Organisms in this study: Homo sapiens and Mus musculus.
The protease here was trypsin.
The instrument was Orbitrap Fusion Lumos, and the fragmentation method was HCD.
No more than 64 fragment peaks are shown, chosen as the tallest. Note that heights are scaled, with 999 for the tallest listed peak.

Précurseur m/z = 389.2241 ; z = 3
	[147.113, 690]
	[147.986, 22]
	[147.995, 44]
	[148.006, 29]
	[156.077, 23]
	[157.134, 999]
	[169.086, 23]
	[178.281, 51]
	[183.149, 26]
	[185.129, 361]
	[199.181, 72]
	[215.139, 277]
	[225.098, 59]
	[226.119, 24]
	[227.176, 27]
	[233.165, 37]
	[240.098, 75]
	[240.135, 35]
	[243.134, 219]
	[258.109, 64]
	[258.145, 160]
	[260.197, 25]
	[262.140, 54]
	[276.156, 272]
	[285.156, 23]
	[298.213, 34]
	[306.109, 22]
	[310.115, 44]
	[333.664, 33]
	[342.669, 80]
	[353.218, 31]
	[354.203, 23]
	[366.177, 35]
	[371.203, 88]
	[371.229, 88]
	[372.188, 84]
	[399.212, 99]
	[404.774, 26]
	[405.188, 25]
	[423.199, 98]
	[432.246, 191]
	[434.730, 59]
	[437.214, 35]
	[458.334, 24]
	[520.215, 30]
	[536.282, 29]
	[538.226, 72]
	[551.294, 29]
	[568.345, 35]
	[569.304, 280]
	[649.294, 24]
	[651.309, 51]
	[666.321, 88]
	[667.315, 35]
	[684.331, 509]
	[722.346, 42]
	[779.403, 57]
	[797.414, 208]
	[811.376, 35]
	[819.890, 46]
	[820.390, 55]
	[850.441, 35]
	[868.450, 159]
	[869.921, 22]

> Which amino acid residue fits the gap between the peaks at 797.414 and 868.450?
Observed 71.036, residue mass 71.037, matched to alanine (A).

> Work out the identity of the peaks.
y1 +K = 147.113, y2 +D = 262.140, y4 +GL = 432.246, y5 +H = 569.304, y5²⁺ = 285.156, y6 +N[Deamidated] = 684.331, y6²⁺ = 342.669, y7 +L = 797.414, y7²⁺ = 399.212, y8 +A = 868.450, y8²⁺ = 434.730, b2 +AL = 185.129, b3 +L = 298.213, y5-H2O = 551.294, y6-H2O = 666.321, y6-H2O²⁺ = 333.664, y7-H2O = 779.403, y8-H2O = 850.441, a2 = 157.134, int LL-CO = 199.181, int LL = 227.176, int N[Deamidated]HG = 310.115, int LN[Deamidated]H = 366.177, int LN[Deamidated]HG = 423.199, int ALN[Deamidated]H = 437.214

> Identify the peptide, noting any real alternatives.
ALLALN[Deamidated]HGLDK (prob. 99%)

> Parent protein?
Stromal interaction molecule 1 (STIM1, Q13586, Homo sapiens), residues 582 to 592.